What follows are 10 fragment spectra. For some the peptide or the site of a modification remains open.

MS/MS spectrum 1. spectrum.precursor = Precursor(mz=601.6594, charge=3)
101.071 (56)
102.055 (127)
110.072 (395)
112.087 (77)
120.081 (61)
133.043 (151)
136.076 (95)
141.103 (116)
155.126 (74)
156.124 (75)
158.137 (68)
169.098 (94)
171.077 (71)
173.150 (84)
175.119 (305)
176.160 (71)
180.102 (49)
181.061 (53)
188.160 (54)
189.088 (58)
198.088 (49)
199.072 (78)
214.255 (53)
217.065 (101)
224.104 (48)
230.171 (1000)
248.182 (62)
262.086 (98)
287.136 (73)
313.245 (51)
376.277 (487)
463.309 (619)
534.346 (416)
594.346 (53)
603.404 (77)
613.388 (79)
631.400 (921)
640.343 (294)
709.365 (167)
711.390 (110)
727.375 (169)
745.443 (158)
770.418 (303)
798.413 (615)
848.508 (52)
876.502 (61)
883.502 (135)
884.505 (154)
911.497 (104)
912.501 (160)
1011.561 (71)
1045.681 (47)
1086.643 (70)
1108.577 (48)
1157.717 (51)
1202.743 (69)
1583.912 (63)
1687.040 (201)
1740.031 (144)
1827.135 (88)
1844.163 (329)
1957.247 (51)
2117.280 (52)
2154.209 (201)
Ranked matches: {"RPISADSAIM(+15.99)NPASK(+229.16)": 0.99}
Monoisotopic mass: 1801.9559 Da
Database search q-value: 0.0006
Measured neutral mass: 1801.956 Da
Annotated peaks:
mz,ion
230.171,whole tag
631.400,y4
463.309,y2
798.413,b8
376.277,y1
534.346,y3
175.119,b3-H2O++
770.418,a8
640.343,b6
727.375,b7
709.365,b7-H2O
745.443,y5
883.502,a9
141.103,int. PA-CO
911.497,b9
262.086,int. M(+15.99)N
169.098,int. PA
613.388,y4-H2O
112.087,immonium R-NH3
1108.577,b11-CH4SO

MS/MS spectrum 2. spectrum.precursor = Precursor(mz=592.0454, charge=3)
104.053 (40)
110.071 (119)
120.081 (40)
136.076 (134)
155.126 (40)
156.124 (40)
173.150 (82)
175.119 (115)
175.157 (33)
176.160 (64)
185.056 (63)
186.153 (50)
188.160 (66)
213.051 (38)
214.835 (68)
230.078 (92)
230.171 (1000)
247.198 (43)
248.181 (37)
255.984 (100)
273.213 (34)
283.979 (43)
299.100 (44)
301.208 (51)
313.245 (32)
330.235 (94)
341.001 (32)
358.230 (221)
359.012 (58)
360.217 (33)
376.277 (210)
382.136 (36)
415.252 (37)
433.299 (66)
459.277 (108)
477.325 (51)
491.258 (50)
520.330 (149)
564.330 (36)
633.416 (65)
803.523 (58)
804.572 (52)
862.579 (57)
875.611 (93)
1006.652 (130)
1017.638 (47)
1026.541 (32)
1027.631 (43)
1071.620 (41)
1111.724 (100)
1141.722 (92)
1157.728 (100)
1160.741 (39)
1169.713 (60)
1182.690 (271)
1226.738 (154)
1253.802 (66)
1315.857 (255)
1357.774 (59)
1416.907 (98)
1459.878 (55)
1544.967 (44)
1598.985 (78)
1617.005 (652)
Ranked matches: {"(+229.16)-QTPGK(+229.16)GLISGK(+229.16) at M+1": 0.99}
Monoisotopic mass: 1772.1129 Da
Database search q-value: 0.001
Measured neutral mass: 1773.114 Da (M+1 peak)
Annotated peaks:
mz,ion
230.171,whole tag
358.230,b1
376.277,y1
520.330,y3
459.277,b2
330.235,a1
1253.802,b8
433.299,y2
633.416,y4
803.523,y6
1027.631,b6

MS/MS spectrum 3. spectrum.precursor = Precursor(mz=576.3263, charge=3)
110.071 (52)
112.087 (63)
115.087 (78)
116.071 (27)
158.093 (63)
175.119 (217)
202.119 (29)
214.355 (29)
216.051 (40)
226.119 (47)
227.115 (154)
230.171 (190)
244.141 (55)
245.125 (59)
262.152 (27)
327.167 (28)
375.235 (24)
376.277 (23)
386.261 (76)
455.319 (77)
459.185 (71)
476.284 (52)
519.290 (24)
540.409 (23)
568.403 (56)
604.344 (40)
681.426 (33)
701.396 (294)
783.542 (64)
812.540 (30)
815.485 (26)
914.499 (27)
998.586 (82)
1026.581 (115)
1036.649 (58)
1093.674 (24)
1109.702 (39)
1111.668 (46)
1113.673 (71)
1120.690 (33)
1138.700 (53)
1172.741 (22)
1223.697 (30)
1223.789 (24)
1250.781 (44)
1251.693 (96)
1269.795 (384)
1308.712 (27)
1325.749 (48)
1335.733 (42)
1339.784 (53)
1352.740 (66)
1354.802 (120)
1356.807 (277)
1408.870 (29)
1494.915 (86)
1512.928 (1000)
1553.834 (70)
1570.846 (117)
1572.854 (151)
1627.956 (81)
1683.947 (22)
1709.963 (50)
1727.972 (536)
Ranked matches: {"(+229.16)-DSRPK(+100.02)LPQTLSR": 0.85}
Monoisotopic mass: 1725.9576 Da
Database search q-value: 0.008
Measured neutral mass: 1725.957 Da
Annotated peaks:
mz,ion
701.396,y6
175.119,y1
230.171,whole tag
1026.581,b6
1251.693,b8
998.586,a6
1352.740,b9
112.087,immonium R-NH3
158.093,y1-NH3
245.125,y2-NH3
244.141,y2-H2O
476.284,y4
604.344,y5
1223.697,a8
262.152,y2
375.235,y3

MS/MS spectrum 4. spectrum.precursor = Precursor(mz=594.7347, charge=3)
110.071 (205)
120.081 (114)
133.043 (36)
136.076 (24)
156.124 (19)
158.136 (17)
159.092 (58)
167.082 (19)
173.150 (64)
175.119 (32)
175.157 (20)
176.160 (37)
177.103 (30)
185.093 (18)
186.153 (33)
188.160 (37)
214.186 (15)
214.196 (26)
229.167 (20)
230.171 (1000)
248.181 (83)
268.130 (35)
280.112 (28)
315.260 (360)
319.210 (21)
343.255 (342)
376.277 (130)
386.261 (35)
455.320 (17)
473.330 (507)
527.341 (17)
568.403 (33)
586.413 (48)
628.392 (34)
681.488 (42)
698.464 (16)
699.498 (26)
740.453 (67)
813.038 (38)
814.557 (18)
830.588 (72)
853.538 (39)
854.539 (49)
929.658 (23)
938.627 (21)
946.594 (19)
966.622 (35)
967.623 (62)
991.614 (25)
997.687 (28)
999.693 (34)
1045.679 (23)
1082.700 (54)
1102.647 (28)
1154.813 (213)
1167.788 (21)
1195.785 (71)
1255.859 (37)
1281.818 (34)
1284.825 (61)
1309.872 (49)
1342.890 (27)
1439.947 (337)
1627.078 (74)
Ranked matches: {"(+229.16)-IPSTPK(+229.16)LIPK(+229.16) at M+1": 0.99}
Monoisotopic mass: 1780.1795 Da
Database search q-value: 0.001
Measured neutral mass: 1781.182 Da (M+1 peak)
Annotated peaks:
mz,ion
230.171,whole tag
473.330,y2
315.260,a1
343.255,b1
376.277,y1
1195.785,b7
740.453,int. PSTPK(+229.16)
1082.700,b6
854.539,int. PSTPK(+229.16)L iso1
586.413,y3
681.488,y4-H2O
853.538,int. PSTPK(+229.16)L
628.392,b4
568.403,y3-H2O
699.498,y4
1167.788,a7
527.341,b3
455.320,y2-H2O

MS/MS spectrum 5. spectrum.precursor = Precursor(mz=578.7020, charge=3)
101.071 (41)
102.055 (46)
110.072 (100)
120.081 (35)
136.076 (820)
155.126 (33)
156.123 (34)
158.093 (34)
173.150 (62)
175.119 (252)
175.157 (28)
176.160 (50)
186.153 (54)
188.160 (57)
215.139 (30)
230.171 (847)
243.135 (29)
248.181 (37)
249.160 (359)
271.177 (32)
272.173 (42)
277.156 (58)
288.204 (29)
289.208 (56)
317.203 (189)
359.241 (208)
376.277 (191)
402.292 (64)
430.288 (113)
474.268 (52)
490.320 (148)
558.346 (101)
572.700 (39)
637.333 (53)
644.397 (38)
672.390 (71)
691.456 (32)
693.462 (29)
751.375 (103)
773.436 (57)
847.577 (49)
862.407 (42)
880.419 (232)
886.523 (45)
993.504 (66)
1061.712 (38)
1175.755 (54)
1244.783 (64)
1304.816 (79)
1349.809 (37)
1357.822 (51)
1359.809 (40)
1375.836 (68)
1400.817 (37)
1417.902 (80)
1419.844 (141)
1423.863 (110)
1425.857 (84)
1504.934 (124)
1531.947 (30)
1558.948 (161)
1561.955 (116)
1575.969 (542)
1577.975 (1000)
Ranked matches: {"(+229.16)-SIQNTLK(+229.16)NK(+229.16) at M+1": 0.99}
Monoisotopic mass: 1732.0816 Da
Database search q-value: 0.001
Measured neutral mass: 1733.084 Da (M+1 peak)
Annotated peaks:
mz,ion
230.171,whole tag
376.277,y1
317.203,b1
490.320,y2
430.288,b2
558.346,b3
672.390,b4
402.292,a2
773.436,b5
289.208,a1
1175.755,y6
1357.822,b8
847.577,y3
886.523,b6
101.071,immonium Q
644.397,a4
1061.712,y5

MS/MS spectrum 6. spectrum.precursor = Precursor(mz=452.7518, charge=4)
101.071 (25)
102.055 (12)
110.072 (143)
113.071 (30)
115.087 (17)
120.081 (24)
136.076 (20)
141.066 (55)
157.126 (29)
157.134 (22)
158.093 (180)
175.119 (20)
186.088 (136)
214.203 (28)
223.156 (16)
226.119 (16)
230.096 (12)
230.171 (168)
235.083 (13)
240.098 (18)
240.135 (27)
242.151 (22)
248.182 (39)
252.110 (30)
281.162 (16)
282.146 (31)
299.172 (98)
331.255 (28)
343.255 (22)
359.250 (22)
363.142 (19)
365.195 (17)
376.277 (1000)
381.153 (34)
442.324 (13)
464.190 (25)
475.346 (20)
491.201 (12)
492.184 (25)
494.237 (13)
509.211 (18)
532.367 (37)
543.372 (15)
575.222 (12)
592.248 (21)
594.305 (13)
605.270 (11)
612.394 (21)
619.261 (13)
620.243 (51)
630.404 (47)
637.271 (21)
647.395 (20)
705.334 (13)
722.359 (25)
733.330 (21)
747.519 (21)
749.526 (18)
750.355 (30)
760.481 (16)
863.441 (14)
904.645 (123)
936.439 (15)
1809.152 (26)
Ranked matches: {"NALQQENHIIDGVK(+229.16)": 0.99}
Monoisotopic mass: 1806.9791 Da
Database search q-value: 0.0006
Measured neutral mass: 1806.978 Da
Annotated peaks:
mz,ion
376.277,y1
158.093,a2
230.171,whole tag
110.072,immonium H
186.088,b2
299.172,b3
532.367,y3
381.153,int. ENH
282.146,b3-NH3
252.110,int. NH
101.071,immonium Q
242.151,int. LQ
359.250,y1-NH3
647.395,y4
475.346,y2
363.142,int. ENH-H2O
509.211,int. QENH
365.195,int. NHI
281.162,b3-H2O
760.481,y5
494.237,int. ENHI
102.055,immonium E

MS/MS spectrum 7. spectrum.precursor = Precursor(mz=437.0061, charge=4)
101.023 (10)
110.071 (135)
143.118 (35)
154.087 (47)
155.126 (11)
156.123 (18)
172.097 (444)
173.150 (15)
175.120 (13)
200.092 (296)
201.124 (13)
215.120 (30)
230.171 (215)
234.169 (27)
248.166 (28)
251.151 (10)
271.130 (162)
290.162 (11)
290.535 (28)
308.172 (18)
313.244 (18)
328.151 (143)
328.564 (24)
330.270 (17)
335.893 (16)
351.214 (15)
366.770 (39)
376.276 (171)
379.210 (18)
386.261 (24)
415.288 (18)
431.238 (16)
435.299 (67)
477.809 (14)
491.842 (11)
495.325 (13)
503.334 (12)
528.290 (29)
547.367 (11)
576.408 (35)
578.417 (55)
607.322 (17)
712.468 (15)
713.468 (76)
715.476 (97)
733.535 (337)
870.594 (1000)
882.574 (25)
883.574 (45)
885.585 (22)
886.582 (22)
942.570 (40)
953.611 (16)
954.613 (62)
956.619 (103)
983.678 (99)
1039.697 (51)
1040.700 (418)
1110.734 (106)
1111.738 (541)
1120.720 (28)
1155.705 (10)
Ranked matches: {"DLIHGAPVGK(+229.16)PAANR": 0.70}
Measured neutral mass: 1743.995 Da
Annotated peaks:
mz,ion
230.171,whole tag
110.071,immonium H
942.570,y7
528.290,y5
607.322,b6
431.238,y4
201.124,a2
175.120,y1

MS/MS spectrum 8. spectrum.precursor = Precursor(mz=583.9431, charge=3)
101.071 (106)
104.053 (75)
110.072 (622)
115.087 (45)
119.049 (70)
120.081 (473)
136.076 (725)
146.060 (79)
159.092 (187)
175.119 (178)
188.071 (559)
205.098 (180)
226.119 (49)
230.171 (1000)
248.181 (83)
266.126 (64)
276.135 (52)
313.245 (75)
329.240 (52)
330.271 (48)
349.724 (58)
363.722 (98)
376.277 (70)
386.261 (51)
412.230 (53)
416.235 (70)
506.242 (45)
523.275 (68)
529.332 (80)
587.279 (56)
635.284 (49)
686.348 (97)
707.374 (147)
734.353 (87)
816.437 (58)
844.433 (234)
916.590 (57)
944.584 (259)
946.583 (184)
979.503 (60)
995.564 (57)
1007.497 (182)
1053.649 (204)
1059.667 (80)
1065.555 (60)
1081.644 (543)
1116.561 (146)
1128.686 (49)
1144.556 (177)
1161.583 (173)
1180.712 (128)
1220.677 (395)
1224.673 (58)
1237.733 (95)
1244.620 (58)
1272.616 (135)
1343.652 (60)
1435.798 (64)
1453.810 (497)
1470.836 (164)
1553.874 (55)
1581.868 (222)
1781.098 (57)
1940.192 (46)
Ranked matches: {"(+229.16)-YWQHYHQAMAW": 0.95}
Monoisotopic mass: 1748.8085 Da
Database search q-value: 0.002
Measured neutral mass: 1748.807 Da
Annotated peaks:
mz,ion
230.171,whole tag
136.076,immonium Y
110.072,immonium H
844.433,b4
159.092,immonium W
1007.497,b5
205.098,y1
1144.556,b6
707.374,b3
1116.561,a6
1272.616,b7
101.071,immonium Q
104.053,immonium M
979.503,a5
1343.652,b8
1244.620,a7
816.437,a4
276.135,y2

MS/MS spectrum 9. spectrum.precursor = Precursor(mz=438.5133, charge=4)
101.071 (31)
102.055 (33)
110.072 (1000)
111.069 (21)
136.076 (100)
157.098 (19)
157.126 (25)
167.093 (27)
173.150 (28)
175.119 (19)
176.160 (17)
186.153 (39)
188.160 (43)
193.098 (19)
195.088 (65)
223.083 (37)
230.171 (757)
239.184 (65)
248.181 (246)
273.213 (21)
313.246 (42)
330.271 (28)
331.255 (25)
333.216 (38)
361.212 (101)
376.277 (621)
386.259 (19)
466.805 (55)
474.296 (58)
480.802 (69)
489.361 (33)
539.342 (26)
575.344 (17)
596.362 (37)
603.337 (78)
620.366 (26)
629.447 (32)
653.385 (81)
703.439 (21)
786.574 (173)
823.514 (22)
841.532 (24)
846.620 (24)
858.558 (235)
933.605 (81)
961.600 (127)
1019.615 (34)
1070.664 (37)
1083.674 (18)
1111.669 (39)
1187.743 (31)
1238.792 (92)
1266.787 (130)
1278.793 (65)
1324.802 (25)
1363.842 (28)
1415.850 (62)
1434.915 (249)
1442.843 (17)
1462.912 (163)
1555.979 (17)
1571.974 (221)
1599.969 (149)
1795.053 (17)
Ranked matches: {"(+229.16)-MIEK(+229.16)HGGYK(+229.16) at M+1": 0.99}
Monoisotopic mass: 1749.0216 Da
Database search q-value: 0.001
Measured neutral mass: 1750.024 Da (M+1 peak)
Annotated peaks:
mz,ion
110.072,immonium H
230.171,whole tag
376.277,y1
361.212,b1
136.076,immonium Y
653.385,y4
603.337,b3
480.802,b4++
474.296,b2
333.216,a1
596.362,y3
102.055,immonium E
539.342,y2
575.344,a3

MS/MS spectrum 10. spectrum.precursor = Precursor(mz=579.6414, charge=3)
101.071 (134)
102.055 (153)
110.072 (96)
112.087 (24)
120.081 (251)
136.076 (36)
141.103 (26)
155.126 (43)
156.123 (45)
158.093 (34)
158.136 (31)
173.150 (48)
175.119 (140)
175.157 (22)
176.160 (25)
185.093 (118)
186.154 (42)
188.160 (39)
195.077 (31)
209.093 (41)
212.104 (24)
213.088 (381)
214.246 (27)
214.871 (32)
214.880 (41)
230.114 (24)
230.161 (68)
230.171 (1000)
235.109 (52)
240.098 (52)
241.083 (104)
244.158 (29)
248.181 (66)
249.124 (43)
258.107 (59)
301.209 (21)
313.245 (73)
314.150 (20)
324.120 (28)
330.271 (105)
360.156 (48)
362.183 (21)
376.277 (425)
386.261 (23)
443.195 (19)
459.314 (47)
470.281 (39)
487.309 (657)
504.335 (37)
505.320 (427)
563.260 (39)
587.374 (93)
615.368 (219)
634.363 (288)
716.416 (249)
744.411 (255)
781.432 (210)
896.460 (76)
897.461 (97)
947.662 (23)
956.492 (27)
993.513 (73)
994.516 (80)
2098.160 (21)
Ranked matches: {"K(+229.16)EQEPDFEEK(+229.16)": 0.98}
Monoisotopic mass: 1735.9034 Da
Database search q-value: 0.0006
Measured neutral mass: 1735.902 Da
Annotated peaks:
mz,ion
230.171,whole tag
487.309,b2
505.320,y2
376.277,y1
213.088,int. PD
634.363,y3
744.411,b4
120.081,immonium F
716.416,a4
615.368,b3
781.432,y4
102.055,immonium E
101.071,immonium Q
185.093,int. PD-CO
330.271,a1
587.374,a3
994.516,y6 iso1
896.460,y5
993.513,y6
258.107,int. EQ
240.098,int. EQ-H2O
360.156,int. PDF
459.314,a2
470.281,b2-NH3
244.158,b2++
956.492,b6
230.114,int. EQ-CO

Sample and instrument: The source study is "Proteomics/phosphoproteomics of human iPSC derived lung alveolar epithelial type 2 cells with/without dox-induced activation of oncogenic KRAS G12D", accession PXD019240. Sample origin: Homo sapiens. The proteins were cleaved with trypsin. The data come from Q Exactive HF-X. Note that fragments of known charge are reported as if singly charged.